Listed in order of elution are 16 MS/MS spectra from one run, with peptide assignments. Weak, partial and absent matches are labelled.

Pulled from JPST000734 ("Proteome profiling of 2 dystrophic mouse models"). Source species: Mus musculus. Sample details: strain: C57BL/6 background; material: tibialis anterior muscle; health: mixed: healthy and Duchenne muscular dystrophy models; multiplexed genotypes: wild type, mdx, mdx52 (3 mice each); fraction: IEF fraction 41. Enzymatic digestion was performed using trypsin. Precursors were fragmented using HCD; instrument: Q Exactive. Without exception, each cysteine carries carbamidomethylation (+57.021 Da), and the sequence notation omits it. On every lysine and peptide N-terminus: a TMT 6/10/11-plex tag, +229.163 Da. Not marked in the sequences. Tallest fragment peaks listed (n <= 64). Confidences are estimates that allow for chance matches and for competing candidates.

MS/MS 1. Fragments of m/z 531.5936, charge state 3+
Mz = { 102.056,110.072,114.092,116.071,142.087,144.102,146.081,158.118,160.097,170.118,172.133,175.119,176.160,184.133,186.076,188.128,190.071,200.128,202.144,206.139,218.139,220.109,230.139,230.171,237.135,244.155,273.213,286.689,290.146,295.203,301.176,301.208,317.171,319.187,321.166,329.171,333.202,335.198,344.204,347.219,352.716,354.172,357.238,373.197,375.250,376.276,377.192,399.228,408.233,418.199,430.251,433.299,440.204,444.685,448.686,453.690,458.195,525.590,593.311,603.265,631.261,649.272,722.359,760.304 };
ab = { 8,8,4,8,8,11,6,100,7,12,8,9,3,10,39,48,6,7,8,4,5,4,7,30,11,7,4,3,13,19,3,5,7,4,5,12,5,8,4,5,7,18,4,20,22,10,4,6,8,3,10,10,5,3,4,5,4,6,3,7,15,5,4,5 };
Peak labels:
m/z 376.28: y1
m/z 433.30: y2
m/z 295.20: y3²⁺
m/z 352.72: y4²⁺
m/z 301.21: b1
m/z 631.26: b3
m/z 760.30: b4
m/z 286.69: y3-NH3²⁺
m/z 344.20: y4-NH3²⁺
m/z 408.23: y5-H2O²⁺
m/z 273.21: a1
m/z 440.20: a2
m/z 603.27: a3
m/z 525.59: precursor-H2O³⁺
m/z 102.06: imm. E
m/z 230.17: whole tag
Peptide candidates:
- AEYEEDRGK and a calcium ion in place of two protons (+37.947 Da), position not fixed by the fragments - fairly high

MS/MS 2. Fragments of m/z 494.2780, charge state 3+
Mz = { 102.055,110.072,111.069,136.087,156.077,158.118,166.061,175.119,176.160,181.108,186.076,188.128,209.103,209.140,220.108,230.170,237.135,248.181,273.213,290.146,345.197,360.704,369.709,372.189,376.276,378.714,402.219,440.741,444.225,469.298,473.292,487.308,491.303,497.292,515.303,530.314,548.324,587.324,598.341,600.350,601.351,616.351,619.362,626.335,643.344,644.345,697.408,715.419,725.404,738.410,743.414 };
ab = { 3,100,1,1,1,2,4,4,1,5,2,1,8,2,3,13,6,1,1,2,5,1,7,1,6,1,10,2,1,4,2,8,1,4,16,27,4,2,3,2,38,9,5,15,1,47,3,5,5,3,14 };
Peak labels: -
Peptide candidates: no reliable match

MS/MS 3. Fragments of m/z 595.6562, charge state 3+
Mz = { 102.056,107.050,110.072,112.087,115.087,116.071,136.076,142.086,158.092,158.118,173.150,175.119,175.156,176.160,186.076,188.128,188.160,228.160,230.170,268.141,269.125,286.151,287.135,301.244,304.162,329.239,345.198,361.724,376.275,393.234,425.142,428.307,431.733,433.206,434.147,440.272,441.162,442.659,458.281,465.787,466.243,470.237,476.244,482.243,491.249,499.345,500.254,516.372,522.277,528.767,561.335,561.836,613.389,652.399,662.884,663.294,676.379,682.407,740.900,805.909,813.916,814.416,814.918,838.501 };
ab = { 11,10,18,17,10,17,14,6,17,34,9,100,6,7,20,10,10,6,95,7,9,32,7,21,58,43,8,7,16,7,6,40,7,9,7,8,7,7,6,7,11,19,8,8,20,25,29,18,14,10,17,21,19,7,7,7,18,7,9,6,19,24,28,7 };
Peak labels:
m/z 175.12: y1
m/z 304.16: y2
m/z 433.21: y3
m/z 663.29: y5
m/z 393.23: b1
m/z 522.28: b2
m/z 440.27: b3²⁺
m/z 561.34: b5²⁺
m/z 676.38: b7²⁺
m/z 740.90: b8²⁺
m/z 158.09: y1-NH3
m/z 286.15: y2-H2O
m/z 287.14: y2-NH3
m/z 102.06: imm. E
m/z 112.09: imm. R-NH3
m/z 136.08: imm. Y
m/z 230.17: whole tag
m/z 561.84: b5²⁺ isotope
Peptide candidates:
- YEKLETEEER selected as M+1 - high
Share of listed intensity explained: 42%
Backbone bonds with an ion: 7 of 9
Order not fixed by the main ion series: L4-E5, T6-E7

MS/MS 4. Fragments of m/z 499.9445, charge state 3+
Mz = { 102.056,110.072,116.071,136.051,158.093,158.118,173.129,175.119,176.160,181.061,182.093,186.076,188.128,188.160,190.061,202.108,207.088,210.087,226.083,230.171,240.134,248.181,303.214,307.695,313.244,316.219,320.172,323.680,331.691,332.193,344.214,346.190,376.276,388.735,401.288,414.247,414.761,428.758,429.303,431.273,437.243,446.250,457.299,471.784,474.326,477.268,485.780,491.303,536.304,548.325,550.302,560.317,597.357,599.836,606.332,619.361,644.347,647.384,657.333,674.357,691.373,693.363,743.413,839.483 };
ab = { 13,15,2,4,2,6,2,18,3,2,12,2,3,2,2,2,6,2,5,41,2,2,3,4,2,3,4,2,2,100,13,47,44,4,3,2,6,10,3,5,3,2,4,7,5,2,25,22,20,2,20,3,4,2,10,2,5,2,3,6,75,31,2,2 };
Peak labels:
m/z 376.28: y1
m/z 491.30: y2
m/z 606.33: y3
m/z 693.36: y4
m/z 102.06: imm. E
m/z 230.17: whole tag
Peptide candidates:
- QFEGLSDDK selected as M+1 - fairly high
Share of listed intensity explained: 24%
Backbone bonds with an ion: 4 of 8
Order not fixed by the main ion series: Q1-L5

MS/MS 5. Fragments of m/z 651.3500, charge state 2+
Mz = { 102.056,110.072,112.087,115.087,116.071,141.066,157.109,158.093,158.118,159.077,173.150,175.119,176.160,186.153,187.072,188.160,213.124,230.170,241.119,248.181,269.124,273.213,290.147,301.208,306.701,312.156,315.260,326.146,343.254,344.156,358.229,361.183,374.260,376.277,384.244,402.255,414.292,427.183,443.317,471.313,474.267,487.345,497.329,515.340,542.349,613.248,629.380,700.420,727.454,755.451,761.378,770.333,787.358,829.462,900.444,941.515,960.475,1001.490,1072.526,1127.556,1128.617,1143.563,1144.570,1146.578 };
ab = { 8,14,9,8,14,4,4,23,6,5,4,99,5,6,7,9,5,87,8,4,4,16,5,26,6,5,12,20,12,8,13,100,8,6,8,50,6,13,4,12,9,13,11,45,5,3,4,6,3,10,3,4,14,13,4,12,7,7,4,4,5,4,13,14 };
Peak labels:
m/z 175.12: y1
m/z 361.18: y3
m/z 787.36: y7
m/z 900.44: y8
m/z 1001.49: y9
m/z 301.21: b1
m/z 402.26: b2
m/z 515.34: b3
m/z 755.45: b5
m/z 941.52: b7
m/z 157.11: y1-H2O
m/z 158.09: y1-NH3
m/z 344.16: y3-NH3
m/z 770.33: y7-NH3
m/z 384.24: b2-H2O
m/z 497.33: b3-H2O
m/z 273.21: a1
m/z 374.26: a2
m/z 487.35: a3
m/z 727.45: a5
m/z 159.08: internal AD-CO
m/z 187.07: internal AD
m/z 213.12: internal PE[Methyl]-CO
m/z 241.12: internal PE[Methyl]
m/z 312.16: internal PE[Methyl]A
m/z 427.18: internal PE[Methyl]AD
m/z 613.25: internal PE[Methyl]ADGE
m/z 102.06: imm. E
m/z 112.09: imm. R-NH3
m/z 230.17: whole tag
Peptide candidates:
- ATLPE[Methyl]ADGER - fairly high
Share of listed intensity explained: 70%
Backbone bonds with an ion: 6 of 9
Order not fixed by the main ion series: P4-E5, A6-D7, G8-E9

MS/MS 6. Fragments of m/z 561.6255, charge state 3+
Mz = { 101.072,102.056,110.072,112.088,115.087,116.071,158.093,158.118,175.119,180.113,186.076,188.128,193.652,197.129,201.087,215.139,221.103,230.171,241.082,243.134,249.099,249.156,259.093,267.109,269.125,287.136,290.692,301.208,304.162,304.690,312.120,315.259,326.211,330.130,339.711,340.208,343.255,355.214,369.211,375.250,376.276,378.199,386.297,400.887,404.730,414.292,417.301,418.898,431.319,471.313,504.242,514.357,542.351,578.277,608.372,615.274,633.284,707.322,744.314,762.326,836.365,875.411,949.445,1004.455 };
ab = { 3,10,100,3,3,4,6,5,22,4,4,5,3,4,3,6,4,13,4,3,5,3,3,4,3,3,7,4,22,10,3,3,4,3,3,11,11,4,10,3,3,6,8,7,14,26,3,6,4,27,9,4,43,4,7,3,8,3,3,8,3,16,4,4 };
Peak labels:
m/z 504.24: y4
m/z 343.26: b1
m/z 471.31: b2
m/z 608.37: b3
m/z 304.69: b3²⁺
m/z 369.21: b4²⁺
m/z 315.26: a1
m/z 312.12: internal EEA-H2O
m/z 330.13: internal EEA
m/z 101.07: imm. Q
m/z 102.06: imm. E
m/z 110.07: imm. H
m/z 112.09: imm. R-NH3
m/z 230.17: whole tag
Peptide candidates:
- IQHELEEAEERA - very low
- LQHELEEAEERA - very low
These differ only by I and L, which have the same mass.

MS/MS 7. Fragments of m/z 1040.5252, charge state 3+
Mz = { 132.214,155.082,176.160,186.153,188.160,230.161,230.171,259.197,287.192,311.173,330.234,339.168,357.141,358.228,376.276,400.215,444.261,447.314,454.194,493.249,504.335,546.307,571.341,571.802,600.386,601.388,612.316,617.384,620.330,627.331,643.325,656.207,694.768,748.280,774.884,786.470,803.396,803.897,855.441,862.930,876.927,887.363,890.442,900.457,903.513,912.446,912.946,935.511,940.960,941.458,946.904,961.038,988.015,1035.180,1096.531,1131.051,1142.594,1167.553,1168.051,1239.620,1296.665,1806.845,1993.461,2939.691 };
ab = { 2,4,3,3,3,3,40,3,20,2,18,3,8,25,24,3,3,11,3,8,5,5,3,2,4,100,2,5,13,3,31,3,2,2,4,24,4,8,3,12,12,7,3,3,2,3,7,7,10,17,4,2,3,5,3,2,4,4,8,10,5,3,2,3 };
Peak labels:
m/z 376.28: y1
m/z 447.31: y2
m/z 504.34: y3
m/z 601.39: y4
m/z 786.47: y6
m/z 1142.59: y10
m/z 571.80: y10²⁺
m/z 620.33: y11²⁺
m/z 1296.67: y12
m/z 287.19: b1
m/z 358.23: b2
m/z 643.33: b5
m/z 400.22: b6²⁺
m/z 493.25: b8²⁺
m/z 774.88: b15²⁺
m/z 803.40: b16²⁺
m/z 876.93: b17²⁺
m/z 912.45: b18²⁺
m/z 940.96: b19²⁺
m/z 1167.55: b24²⁺
m/z 890.44: y18-NH3²⁺
m/z 1096.53: b10-NH3
m/z 259.20: a1
m/z 330.23: a2
m/z 155.08: internal GP
m/z 339.17: internal AGPP[Oxidation]
m/z 357.14: internal AP[Oxidation]GD
m/z 454.19: internal PP[Oxidation]GAD
m/z 230.17: whole tag
m/z 941.46: b19²⁺ isotope
m/z 1168.05: b24²⁺ isotope
Peptide candidates:
- GAP[Oxidation]GDRGEAGPP[Oxidation]GPAGFAGPP[Oxidation]GADGQPGAK - medium

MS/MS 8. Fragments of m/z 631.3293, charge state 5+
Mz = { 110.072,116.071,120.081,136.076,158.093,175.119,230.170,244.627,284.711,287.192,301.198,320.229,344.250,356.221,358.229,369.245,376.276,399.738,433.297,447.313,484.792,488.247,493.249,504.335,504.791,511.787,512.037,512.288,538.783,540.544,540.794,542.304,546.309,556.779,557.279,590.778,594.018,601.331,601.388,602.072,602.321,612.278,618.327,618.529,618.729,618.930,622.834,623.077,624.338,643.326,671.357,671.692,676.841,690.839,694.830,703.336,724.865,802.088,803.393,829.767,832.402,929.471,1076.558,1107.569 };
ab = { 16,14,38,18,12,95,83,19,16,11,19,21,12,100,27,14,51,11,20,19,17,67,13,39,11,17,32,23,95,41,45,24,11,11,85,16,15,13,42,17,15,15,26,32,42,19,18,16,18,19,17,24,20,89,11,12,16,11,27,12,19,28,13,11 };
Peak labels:
m/z 175.12: y1
m/z 488.25: y4
m/z 244.63: y4²⁺
m/z 601.33: y5
m/z 356.22: b4²⁺
m/z 399.74: b5²⁺
m/z 1076.56: b7
m/z 538.78: b7²⁺
m/z 802.09: b17³⁺
m/z 158.09: y1-NH3
m/z 929.47: y9-CH4SO
m/z 618.33: precursor-CH4SO⁵⁺
m/z 136.08: imm. Y
m/z 230.17: whole tag
m/z 618.53: precursor-CH4SO⁵⁺ isotope
m/z 618.73: precursor-CH4SO⁵⁺ 2nd isotope
m/z 618.93: precursor-CH4SO⁵⁺ 3rd isotope
Peptide candidates:
- RPIDSYDLPKREDDTSGM[Oxidation]LPTDR selected as M+1 - medium
- RPIDSYDLP[Oxidation]KREDDTSGMLPTDR selected as M+1 - very low
The peaks do not settle the modification site.

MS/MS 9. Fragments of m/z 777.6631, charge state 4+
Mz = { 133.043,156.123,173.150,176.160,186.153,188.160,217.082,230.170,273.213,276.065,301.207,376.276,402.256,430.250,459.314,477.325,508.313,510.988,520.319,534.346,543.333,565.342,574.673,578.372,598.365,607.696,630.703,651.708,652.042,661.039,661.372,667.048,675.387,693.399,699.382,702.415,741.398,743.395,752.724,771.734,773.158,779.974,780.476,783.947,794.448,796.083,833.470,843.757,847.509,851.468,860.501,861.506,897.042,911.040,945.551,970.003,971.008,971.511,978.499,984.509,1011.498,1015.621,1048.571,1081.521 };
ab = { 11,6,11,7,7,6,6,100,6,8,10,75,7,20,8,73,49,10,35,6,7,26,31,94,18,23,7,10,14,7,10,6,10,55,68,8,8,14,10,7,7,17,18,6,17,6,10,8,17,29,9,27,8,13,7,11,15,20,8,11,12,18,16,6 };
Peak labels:
m/z 376.28: y1
m/z 477.33: y2
m/z 578.37: y3
m/z 693.40: y4
m/z 794.45: y5
m/z 851.47: y6
m/z 1011.50: y7
m/z 301.21: b1
m/z 430.25: b2
m/z 543.33: b3
m/z 1015.62: b5
m/z 508.31: b5²⁺
m/z 779.97: b8²⁺
m/z 520.32: b8³⁺
m/z 861.51: b9²⁺
m/z 574.67: b9³⁺
m/z 911.04: b10²⁺
m/z 607.70: b10³⁺
m/z 661.04: b11³⁺
m/z 1048.57: b12²⁺
m/z 699.38: b12³⁺
m/z 752.72: b13³⁺
m/z 771.73: b14³⁺
m/z 843.76: b16³⁺
m/z 459.31: y2-H2O
m/z 675.39: y4-H2O
m/z 273.21: a1
m/z 402.26: a2
m/z 773.16: precursor-NH3⁴⁺
m/z 217.08: internal TD
m/z 276.07: internal CD
m/z 133.04: imm. C(cam)
m/z 230.17: whole tag
m/z 661.37: b11³⁺ isotope
m/z 780.48: b8²⁺ isotope
Peptide candidates:
- AELKDKGEYVCDCGTDTTK selected as M+1 - high
Share of listed intensity explained: 76%
Backbone bonds with an ion: 15 of 18
Order not fixed by the main ion series: K4-D5, K6-E8

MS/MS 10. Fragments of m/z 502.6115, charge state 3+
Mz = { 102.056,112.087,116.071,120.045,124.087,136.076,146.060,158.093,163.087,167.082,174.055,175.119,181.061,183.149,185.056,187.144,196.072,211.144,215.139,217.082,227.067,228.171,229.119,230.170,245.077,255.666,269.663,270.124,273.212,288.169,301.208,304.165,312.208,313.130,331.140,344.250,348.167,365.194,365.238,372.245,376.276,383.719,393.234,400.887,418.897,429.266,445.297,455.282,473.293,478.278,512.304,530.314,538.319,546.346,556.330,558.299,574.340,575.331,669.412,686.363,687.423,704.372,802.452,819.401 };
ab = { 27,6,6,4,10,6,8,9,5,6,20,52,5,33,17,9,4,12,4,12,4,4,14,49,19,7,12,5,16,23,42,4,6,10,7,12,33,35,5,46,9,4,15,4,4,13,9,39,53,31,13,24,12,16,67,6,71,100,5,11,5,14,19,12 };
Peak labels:
m/z 175.12: y1
m/z 365.19: y2
m/z 478.28: y3
m/z 575.33: y4
m/z 288.17: y4²⁺
m/z 704.37: y5
m/z 819.40: y6
m/z 301.21: b1
m/z 372.25: b2
m/z 473.29: b3
m/z 574.34: b4
m/z 687.42: b5
m/z 802.45: b6
m/z 158.09: y1-NH3
m/z 348.17: y2-NH3
m/z 558.30: y4-NH3
m/z 686.36: y5-H2O
m/z 455.28: b3-H2O
m/z 556.33: b4-H2O
m/z 669.41: b5-H2O
m/z 273.21: a1
m/z 344.25: a2
m/z 445.30: a3
m/z 546.35: a4
m/z 183.15: internal PI-CO
m/z 187.14: internal TL-CO
m/z 211.14: internal PI
m/z 215.14: internal TL
m/z 217.08: internal DE-CO
m/z 227.07: internal DE-H2O
m/z 229.12: internal LD
m/z 245.08: internal DE
m/z 304.17: internal IW[Trp->Kynurenin]
m/z 102.06: imm. E
m/z 112.09: imm. R-NH3
m/z 230.17: whole tag
Peptide candidates:
- AATTLDEPIW[Trp->Kynurenin]R - fairly high
Share of listed intensity explained: 79%
Backbone bonds with an ion: 10 of 10
Order not fixed by the main ion series: none

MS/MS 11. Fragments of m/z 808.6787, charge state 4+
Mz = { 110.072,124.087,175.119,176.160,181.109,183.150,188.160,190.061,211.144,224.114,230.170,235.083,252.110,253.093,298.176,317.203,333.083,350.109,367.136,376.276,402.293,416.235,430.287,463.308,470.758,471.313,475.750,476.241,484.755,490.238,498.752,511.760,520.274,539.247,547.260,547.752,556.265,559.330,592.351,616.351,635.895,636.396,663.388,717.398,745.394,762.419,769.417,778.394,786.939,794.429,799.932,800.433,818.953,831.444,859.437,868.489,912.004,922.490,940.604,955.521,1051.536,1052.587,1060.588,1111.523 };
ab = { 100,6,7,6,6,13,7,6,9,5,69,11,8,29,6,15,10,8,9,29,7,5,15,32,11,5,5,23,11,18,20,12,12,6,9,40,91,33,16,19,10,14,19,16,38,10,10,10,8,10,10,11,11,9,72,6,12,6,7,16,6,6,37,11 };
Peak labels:
m/z 376.28: y1
m/z 463.31: y2
m/z 592.35: y3
m/z 663.39: y4
m/z 794.43: y5
m/z 922.49: y6
m/z 1051.54: y7
m/z 769.42: y9²⁺
m/z 818.95: y10²⁺
m/z 868.49: y11²⁺
m/z 912.00: y12²⁺
m/z 955.52: y13²⁺
m/z 1060.59: y15²⁺
m/z 317.20: b1
m/z 430.29: b2
m/z 559.33: b3
m/z 616.35: b4
m/z 745.39: b5
m/z 859.44: b6
m/z 498.75: b7²⁺
m/z 1111.52: b8
m/z 556.27: b8²⁺
m/z 490.24: b7-NH3²⁺
m/z 547.26: b8-H2O²⁺
m/z 547.75: b8-NH3²⁺
m/z 402.29: a2
m/z 717.40: a5
m/z 831.44: a6
m/z 183.15: internal PL-CO
m/z 211.14: internal PL
m/z 224.11: internal NH-CO
m/z 252.11: internal NH
m/z 253.09: internal HD
m/z 298.18: internal PLS
m/z 367.14: internal NHD
m/z 110.07: imm. H
m/z 230.17: whole tag
Peptide candidates:
- SLEGENHDPLSSVVKEEQMAESK selected as M+1 - high
Share of listed intensity explained: 78%
Backbone bonds with an ion: 20 of 22
Order not fixed by the main ion series: P9-L10, K15-E16

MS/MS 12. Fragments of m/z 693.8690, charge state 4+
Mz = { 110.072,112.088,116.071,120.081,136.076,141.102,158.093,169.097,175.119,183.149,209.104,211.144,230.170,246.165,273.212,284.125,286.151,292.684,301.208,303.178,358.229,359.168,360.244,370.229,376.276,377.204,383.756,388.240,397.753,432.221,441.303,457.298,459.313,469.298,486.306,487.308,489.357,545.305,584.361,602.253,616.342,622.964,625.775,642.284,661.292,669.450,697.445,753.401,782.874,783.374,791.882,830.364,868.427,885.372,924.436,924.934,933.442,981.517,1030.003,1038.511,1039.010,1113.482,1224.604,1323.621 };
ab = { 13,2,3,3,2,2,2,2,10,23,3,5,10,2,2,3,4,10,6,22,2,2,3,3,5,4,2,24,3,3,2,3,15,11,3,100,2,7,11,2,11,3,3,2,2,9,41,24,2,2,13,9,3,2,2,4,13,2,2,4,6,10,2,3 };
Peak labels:
m/z 175.12: y1
m/z 303.18: y2
m/z 432.22: y3
m/z 545.31: y4
m/z 616.34: y5
m/z 753.40: y6
m/z 377.20: y6²⁺
m/z 868.43: y7
m/z 981.52: y8
m/z 1224.60: y10
m/z 791.88: y13²⁺
m/z 933.44: y16²⁺
m/z 1038.51: y18²⁺
m/z 301.21: b1
m/z 388.24: b2
m/z 487.31: b3
m/z 584.36: b4
m/z 697.45: b5
m/z 158.09: y1-NH3
m/z 286.15: y2-NH3
m/z 782.87: y13-H2O²⁺
m/z 783.37: y13-NH3²⁺
m/z 924.44: y16-H2O²⁺
m/z 924.93: y16-NH3²⁺
m/z 1030.00: y18-NH3²⁺
m/z 370.23: b2-H2O
m/z 469.30: b3-H2O
m/z 273.21: a1
m/z 360.24: a2
m/z 459.31: a3
m/z 669.45: a5
m/z 141.10: internal PA-CO
m/z 169.10: internal PA
m/z 183.15: internal PI-CO
m/z 209.10: internal HA
m/z 211.14: internal PI
m/z 284.13: internal PAD
m/z 359.17: internal DSR
m/z 642.28: internal PADSRD
m/z 110.07: imm. H
m/z 112.09: imm. R-NH3
m/z 230.17: whole tag
m/z 1039.01: y18²⁺ isotope
Peptide candidates:
- ASVPIPIPADSRDNELN[Deamidated]HAIEQR - high
Share of listed intensity explained: 85%
Backbone bonds with an ion: 16 of 22
Order not fixed by the main ion series: P6-I7, P8-D10, S11-D13, N14-E15

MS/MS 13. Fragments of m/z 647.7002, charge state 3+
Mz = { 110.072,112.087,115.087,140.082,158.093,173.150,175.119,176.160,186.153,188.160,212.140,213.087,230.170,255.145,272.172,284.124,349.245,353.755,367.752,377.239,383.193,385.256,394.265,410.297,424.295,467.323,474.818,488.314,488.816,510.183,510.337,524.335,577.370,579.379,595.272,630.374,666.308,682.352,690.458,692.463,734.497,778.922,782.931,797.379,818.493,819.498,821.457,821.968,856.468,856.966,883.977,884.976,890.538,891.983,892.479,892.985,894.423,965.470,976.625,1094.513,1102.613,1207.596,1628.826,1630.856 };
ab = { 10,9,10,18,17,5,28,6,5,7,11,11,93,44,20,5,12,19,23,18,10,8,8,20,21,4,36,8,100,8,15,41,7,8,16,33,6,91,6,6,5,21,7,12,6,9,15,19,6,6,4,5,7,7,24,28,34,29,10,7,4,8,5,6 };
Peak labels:
m/z 175.12: y1
m/z 272.17: y2
m/z 385.26: y3
m/z 682.35: y6
m/z 797.38: y7
m/z 965.47: y9
m/z 1094.51: y10
m/z 1207.60: y11
m/z 782.93: y12²⁺
m/z 377.24: b1
m/z 734.50: b2
m/z 367.75: b2²⁺
m/z 424.30: b3²⁺
m/z 976.63: b4
m/z 488.82: b4²⁺
m/z 524.34: b5²⁺
m/z 630.37: b7²⁺
m/z 778.92: b10²⁺
m/z 158.09: y1-NH3
m/z 255.15: y2-NH3
m/z 349.25: a1
m/z 213.09: internal PD
m/z 284.12: internal APD
m/z 510.18: internal PDAD[Dehydrated]E
m/z 112.09: imm. R-NH3
m/z 230.17: whole tag
Peptide candidates:
- FKLEAPDAD[Dehydrated]ELPR - medium
- FKLEAPDADE[Dehydrated]LPR - very low
The peaks do not settle the modification site.

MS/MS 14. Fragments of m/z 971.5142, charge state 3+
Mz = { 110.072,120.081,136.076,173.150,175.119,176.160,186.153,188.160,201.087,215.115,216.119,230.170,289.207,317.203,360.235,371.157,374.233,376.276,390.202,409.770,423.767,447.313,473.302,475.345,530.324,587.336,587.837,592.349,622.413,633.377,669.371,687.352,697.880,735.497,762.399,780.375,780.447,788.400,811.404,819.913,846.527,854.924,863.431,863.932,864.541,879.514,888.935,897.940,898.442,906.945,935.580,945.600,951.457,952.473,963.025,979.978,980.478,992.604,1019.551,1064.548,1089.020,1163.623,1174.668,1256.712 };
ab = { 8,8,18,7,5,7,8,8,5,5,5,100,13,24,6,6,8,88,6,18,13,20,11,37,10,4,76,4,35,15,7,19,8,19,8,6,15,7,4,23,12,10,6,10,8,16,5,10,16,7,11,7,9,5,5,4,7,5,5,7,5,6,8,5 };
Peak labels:
m/z 376.28: y1
m/z 475.35: y2
m/z 622.41: y3
m/z 735.50: y4
m/z 864.54: y5
m/z 935.58: y6
m/z 390.20: b1
m/z 374.23: b2²⁺
m/z 846.53: b3
m/z 423.77: b3²⁺
m/z 945.60: b4
m/z 473.30: b4²⁺
m/z 530.32: b5²⁺
m/z 1174.67: b6
m/z 587.84: b6²⁺
m/z 669.37: b7²⁺
m/z 697.88: b8²⁺
m/z 762.40: b9²⁺
m/z 819.91: b10²⁺
m/z 863.43: b11²⁺
m/z 906.95: b12²⁺
m/z 811.40: b10-NH3²⁺
m/z 854.92: b11-NH3²⁺
m/z 897.94: b12-H2O²⁺
m/z 898.44: b12-NH3²⁺
m/z 201.09: internal AE
m/z 120.08: imm. F
m/z 136.08: imm. Y
m/z 230.17: whole tag
m/z 863.93: b11²⁺ isotope
Peptide candidates:
- CKVVNDYGEDSSYAELFVK selected as M+2 - high
Share of listed intensity explained: 67%
Backbone bonds with an ion: 18 of 18
Order not fixed by the main ion series: none

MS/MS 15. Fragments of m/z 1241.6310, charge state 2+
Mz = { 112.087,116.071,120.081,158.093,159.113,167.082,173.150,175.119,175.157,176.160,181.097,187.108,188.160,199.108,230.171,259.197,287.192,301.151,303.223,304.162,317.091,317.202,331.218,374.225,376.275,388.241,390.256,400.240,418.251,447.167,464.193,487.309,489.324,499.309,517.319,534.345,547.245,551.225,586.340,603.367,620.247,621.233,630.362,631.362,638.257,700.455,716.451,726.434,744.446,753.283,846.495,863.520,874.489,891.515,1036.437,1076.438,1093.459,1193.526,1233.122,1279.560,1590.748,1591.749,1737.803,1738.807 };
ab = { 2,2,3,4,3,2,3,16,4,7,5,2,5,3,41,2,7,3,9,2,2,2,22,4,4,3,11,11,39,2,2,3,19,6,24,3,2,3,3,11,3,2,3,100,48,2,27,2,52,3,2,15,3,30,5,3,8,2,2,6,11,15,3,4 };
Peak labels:
m/z 175.12: y1
m/z 304.16: y2
m/z 464.19: y3
m/z 551.23: y4
m/z 638.26: y5
m/z 753.28: y6
m/z 1036.44: y9
m/z 1093.46: y10
m/z 1279.56: y12
m/z 1590.75: y15
m/z 1737.80: y16
m/z 331.22: b1
m/z 418.25: b2
m/z 517.32: b3
m/z 631.36: b4
m/z 744.45: b5
m/z 891.52: b6
m/z 158.09: y1-NH3
m/z 447.17: y3-NH3
m/z 620.25: y5-H2O
m/z 621.23: y5-NH3
m/z 1076.44: y10-NH3
m/z 400.24: b2-H2O
m/z 499.31: b3-H2O
m/z 726.43: b5-H2O
m/z 874.49: b6-NH3
m/z 303.22: a1
m/z 390.26: a2
m/z 489.32: a3
m/z 603.37: a4
m/z 716.45: a5
m/z 863.52: a6
m/z 159.11: internal SV-CO
m/z 181.10: internal PT-H2O
m/z 187.11: internal SV
m/z 199.11: internal PT
m/z 301.15: internal SVN
m/z 112.09: imm. R-NH3
m/z 120.08: imm. F
m/z 230.17: whole tag
m/z 1591.75: y15 isotope
m/z 1738.81: y16 isotope
Peptide candidates:
- TSVNLFPTISVGPSVDSSCER selected as M+1 - high
Share of listed intensity explained: 89%
Backbone bonds with an ion: 15 of 20
Order not fixed by the main ion series: P7-I9, S10-V11, P13-V15

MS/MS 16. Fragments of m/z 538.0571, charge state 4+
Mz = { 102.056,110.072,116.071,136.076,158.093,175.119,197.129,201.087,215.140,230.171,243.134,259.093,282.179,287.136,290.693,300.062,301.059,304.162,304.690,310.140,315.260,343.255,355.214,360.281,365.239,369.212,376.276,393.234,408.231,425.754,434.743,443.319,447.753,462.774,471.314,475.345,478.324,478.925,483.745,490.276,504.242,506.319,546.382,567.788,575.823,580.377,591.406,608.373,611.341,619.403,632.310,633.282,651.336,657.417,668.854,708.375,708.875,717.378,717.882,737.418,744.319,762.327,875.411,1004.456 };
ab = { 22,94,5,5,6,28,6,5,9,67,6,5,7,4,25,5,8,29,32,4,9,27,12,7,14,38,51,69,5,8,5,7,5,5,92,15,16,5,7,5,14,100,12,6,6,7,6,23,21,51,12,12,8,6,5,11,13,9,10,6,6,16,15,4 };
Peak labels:
m/z 376.28: y1
m/z 475.35: y2
m/z 546.38: y3
m/z 575.82: y8²⁺
m/z 611.34: y9²⁺
m/z 668.85: y10²⁺
m/z 717.38: y11²⁺
m/z 393.23: b1
m/z 506.32: b2
m/z 619.40: b3
m/z 657.42: y4-NH3
m/z 708.38: y11-H2O²⁺
m/z 365.24: a1
m/z 478.32: a2
m/z 591.41: a3
m/z 310.14: internal PPD
m/z 136.08: imm. Y
m/z 230.17: whole tag
m/z 708.88: y11-H2O²⁺ isotope
m/z 717.88: y11²⁺ isotope
Peptide candidates:
- YLLPPDAPELVQAVK with a calcium ion in place of two protons (+37.947 Da); the site is not settled - fairly high